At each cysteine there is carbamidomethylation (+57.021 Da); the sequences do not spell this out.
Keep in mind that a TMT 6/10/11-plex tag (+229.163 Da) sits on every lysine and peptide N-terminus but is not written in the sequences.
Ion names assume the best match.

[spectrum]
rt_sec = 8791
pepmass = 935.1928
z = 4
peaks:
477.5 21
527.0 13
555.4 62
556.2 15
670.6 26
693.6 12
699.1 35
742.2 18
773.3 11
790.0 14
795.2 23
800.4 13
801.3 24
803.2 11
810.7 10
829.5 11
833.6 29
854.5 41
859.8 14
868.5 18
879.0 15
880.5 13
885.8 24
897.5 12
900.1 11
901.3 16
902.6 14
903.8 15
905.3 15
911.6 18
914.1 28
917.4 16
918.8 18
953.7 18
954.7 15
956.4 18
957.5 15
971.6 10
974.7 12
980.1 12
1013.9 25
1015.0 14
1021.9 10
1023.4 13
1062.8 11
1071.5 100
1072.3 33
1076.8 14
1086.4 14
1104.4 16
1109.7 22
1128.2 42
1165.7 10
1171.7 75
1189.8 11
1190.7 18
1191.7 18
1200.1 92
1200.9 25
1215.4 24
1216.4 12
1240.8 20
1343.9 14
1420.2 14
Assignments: {"1013.9": "y18++", "1071.5": "y19++ +D", "1128.2": "y20++ +I", "1171.7": "y21++ +S", "1200.1": "y22++ +G", "833.6": "y23+++ +V", "1343.9": "y25++ +GM", "854.5": "b5", "953.7": "b6 +V", "1109.7": "b8 +VG", "555.4": "b8++", "1240.8": "b9 +M", "699.1": "b11++ +VG"}
Best match: YAYLNVVGMVGSIDNDFCGTDM[Oxidation]TIGTDSALHR (highly likely, 90%)
Error: +1.2 ppm
Intensity explained: 41%
Backbone bonds with an ion: 10 of 31
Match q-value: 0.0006
Organism: Homo sapiens

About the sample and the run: Organism: Homo sapiens. The protein sample was treated with trypsin for digestion. The peptide ions were fragmented by CID; the mass spectrometer was Orbitrap Fusion Lumos. Low-resolution MS/MS; allow 0.5 m/z on fragment masses.